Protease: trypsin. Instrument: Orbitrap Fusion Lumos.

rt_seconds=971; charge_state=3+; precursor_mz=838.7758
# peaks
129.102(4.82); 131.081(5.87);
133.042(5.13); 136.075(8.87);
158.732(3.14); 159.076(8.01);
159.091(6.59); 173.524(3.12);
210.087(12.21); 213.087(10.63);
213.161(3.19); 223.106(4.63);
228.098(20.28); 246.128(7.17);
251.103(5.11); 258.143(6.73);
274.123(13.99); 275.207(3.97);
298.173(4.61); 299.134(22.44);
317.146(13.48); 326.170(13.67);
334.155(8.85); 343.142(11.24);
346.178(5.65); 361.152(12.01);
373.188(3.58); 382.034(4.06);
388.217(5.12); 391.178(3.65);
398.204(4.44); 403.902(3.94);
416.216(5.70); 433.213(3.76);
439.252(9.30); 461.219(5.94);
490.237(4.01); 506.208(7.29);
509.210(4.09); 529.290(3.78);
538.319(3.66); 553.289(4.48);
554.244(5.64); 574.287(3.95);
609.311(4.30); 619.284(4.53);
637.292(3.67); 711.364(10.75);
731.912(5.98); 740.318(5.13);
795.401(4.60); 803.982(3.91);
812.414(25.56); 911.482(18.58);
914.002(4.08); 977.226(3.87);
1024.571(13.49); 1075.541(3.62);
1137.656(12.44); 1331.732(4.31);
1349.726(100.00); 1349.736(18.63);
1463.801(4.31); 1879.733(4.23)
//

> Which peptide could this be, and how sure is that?
ASSAVLC[Carbamidomethyl]LSYLPDILVTGTYDKK (0.99)

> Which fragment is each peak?
129.102 is y1-H2O, 131.081 is a2, 133.042 is immonium C(cam), 136.075 is immonium Y, 159.076 is b2, 228.098 is b3-H2O, 258.143 is SAV internal, 275.207 is y2, 299.134 is b4-H2O, 317.146 is b4, 326.170 is LPD internal, 343.142 is C[Carbamidomethyl]LS-H2O internal, 361.152 is C[Carbamidomethyl]LS internal, 373.188 is VLC[Carbamidomethyl] internal, 388.217 is a5, 398.204 is b5-H2O, 416.216 is b5, 439.252 is LPDI internal, 529.290 is b6, 538.319 is PDILV internal, 553.289 is y4, 711.364 is y6, 731.912 is y13++, 795.401 is y7-NH3, 812.414 is y7, 911.482 is y8, 1024.571 is y9, 1137.656 is y10, 1331.732 is y12-H2O, 1349.736 is y12

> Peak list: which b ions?
b2, b4, b5 and b6.

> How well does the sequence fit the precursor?
theoretical_mz=838.7769; error=-1.3 ppm.